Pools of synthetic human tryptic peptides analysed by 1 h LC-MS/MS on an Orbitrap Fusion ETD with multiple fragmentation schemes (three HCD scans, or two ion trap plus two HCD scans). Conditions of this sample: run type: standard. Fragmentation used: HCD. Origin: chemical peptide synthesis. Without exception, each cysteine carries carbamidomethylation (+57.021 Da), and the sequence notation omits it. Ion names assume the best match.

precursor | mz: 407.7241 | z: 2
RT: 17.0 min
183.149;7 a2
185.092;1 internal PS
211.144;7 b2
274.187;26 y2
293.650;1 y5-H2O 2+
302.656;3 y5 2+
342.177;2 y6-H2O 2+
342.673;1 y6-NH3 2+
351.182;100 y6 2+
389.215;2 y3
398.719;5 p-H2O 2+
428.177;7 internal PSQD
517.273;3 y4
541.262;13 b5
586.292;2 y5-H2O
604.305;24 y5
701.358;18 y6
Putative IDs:
1. LPSQDVR, very strong
Mods: none
Theoretical neutral mass: 813.4345 Da
Matched intensity: 100%
Backbone bonds with an ion: 5 of 6
Measured neutral mass: 813.434 Da